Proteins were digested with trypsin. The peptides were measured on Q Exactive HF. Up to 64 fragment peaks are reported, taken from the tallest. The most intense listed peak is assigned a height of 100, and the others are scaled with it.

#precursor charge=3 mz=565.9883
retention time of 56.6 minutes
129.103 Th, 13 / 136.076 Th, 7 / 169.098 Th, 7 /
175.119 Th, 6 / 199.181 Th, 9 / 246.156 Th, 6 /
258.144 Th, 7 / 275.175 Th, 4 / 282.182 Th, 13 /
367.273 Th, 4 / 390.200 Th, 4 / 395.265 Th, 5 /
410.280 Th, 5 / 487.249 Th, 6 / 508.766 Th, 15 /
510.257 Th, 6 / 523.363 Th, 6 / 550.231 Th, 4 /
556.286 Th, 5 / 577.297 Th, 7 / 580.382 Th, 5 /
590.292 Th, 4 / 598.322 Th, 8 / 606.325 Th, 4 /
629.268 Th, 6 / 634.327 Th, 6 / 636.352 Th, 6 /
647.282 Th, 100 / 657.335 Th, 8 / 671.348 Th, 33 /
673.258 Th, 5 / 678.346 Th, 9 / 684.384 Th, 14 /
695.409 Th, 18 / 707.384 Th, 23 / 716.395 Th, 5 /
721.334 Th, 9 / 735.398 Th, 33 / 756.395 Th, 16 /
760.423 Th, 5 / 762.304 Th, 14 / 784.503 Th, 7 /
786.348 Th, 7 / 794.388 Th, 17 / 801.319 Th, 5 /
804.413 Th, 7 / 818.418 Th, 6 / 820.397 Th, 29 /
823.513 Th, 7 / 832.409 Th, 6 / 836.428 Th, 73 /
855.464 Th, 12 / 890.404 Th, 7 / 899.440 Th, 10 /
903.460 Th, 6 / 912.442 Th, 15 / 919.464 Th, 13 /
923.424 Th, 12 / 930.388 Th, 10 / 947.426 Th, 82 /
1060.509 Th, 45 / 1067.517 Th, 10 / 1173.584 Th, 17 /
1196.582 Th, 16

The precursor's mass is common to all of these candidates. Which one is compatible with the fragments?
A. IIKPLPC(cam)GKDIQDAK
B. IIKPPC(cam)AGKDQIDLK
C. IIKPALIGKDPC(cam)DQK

Answer: C
b and y ions matched: 2 for A, 2 for B and 12 for C.

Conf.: confident, 99%
Labelled peaks: 275.175 = y2, 390.200 = y3, 550.231 = y4, 647.282 = y5, 762.304 = y6, 890.404 = y7, 947.426 = y8, 1060.509 = y9, 1173.584 = y10, 671.348 = y12^2+, 735.398 = y13^2+, 523.363 = b5, 129.103 = y1-H2O, 258.144 = y2-NH3, 629.268 = y5-H2O, 930.388 = y8-NH3, 395.265 = b8-NH3^2+, 199.181 = a2, 169.098 = int PA, 282.182 = int PAL, 410.280 = int IKPA, 580.382 = int PALIGK